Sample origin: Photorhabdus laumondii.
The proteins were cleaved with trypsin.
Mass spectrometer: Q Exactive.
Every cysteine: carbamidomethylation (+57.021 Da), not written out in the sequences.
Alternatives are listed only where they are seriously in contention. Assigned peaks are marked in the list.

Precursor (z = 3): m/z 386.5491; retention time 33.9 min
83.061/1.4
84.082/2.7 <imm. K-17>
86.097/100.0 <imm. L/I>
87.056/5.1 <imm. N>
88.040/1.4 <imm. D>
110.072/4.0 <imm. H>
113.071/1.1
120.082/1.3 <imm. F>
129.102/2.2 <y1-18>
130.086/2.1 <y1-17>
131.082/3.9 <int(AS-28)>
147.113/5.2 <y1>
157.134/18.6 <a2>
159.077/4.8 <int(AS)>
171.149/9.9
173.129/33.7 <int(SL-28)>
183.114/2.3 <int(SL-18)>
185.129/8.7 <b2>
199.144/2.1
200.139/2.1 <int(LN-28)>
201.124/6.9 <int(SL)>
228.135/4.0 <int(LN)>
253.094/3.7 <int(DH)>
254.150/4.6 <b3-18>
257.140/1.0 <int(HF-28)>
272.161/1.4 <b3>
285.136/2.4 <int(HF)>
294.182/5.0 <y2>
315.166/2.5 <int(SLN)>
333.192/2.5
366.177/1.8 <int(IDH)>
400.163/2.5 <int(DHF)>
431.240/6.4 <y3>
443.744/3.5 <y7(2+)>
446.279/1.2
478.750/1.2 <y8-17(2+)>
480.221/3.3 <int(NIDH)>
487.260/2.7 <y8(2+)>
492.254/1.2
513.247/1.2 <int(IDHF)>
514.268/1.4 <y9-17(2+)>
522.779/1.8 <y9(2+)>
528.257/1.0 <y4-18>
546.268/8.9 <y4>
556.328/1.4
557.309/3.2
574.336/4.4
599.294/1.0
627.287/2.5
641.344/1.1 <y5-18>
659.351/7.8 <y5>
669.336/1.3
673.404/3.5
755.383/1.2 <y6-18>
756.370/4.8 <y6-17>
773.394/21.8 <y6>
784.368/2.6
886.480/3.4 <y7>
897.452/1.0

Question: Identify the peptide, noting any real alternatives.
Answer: {"LASLNIDHFK": "99%"}

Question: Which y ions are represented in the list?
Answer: y1, y2, y3, y4, y5, y6, y7, y8 and y9.

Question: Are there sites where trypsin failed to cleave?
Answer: Zero.